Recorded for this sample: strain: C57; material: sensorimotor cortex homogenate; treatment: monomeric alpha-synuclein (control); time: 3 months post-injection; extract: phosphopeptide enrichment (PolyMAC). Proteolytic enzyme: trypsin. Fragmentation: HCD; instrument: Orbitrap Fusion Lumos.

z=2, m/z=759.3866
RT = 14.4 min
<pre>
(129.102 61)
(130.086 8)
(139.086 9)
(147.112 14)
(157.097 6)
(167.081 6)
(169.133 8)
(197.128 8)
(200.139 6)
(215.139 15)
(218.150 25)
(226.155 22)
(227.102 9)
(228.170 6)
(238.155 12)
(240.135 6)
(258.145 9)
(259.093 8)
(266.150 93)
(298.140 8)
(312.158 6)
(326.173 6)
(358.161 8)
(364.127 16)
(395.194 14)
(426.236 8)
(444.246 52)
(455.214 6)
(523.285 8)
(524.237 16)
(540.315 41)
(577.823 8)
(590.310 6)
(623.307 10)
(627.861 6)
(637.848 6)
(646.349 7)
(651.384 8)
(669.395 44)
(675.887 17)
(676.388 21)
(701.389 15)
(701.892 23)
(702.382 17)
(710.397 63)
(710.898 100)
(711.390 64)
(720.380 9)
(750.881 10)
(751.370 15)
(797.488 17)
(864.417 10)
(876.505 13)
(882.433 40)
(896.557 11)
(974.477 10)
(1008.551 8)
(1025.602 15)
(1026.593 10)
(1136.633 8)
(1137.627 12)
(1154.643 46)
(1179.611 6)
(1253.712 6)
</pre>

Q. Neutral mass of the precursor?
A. With 1.00728 as the proton mass, (m/z − 1.00728) × 2 = 1516.759 Da.

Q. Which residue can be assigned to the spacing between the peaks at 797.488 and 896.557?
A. The difference is 99.069, which corresponds to valine (V), residue mass 99.068.

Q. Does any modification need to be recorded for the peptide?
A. Yes, the peptide has phosphorylation on S1.

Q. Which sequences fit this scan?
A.
* S[Phospho]PVEEVKPKPEAK [99%]

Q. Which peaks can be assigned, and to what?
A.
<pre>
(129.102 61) y1-H2O
(130.086 8) y1-NH3
(139.086 9) unassigned
(147.112 14) y1
(157.097 6) unassigned
(167.081 6) b2-H3PO4
(169.133 8) int PV-CO
(197.128 8) int PV
(200.139 6) y2-H2O
(215.139 15) unassigned
(218.150 25) y2
(226.155 22) int KP
(227.102 9) int PE
(228.170 6) int VK
(238.155 12) unassigned
(240.135 6) unassigned
(258.145 9) unassigned
(259.093 8) int EE
(266.150 93) b3-H3PO4
(298.140 8) int PEA
(312.158 6) unassigned
(326.173 6) int PVE
(358.161 8) int VEE
(364.127 16) b3
(395.194 14) b4-H3PO4
(426.236 8) y4-H2O
(444.246 52) y4
(455.214 6) int PVEE
(523.285 8) int PKPEA
(524.237 16) b5-H3PO4
(540.315 41) unassigned
(577.823 8) y10++
(590.310 6) unassigned
(623.307 10) b6-H3PO4
(627.861 6) unassigned
(637.848 6) unassigned
(646.349 7) unassigned
(651.384 8) y6-H2O
(669.395 44) y6
(675.887 17) y12++
(676.388 21) y12++ 13C
(701.389 15) unassigned
(701.892 23) unassigned
(702.382 17) unassigned
(710.397 63) precursor-H3PO4++
(710.898 100) precursor-H3PO4++ 13C
(711.390 64) unassigned
(720.380 9) unassigned
(750.881 10) unassigned
(751.370 15) unassigned
(797.488 17) y7
(864.417 10) unassigned
(876.505 13) unassigned
(882.433 40) unassigned
(896.557 11) y8
(974.477 10) unassigned
(1008.551 8) unassigned
(1025.602 15) y9
(1026.593 10) unassigned
(1136.633 8) y10-H2O
(1137.627 12) y10-NH3
(1154.643 46) y10
(1179.611 6) unassigned
(1253.712 6) y11
</pre>

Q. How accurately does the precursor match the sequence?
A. We calculate m/z 759.3842, so the error is +3.2 ppm.

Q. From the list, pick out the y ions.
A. y1, y2, y4, y6, y7, y8, y9, y10, y11 and y12.

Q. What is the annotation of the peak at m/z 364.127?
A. At m/z 364.127 the ion is b3, which denotes the first 3 residues (SPV), charge 1+.

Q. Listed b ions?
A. b3.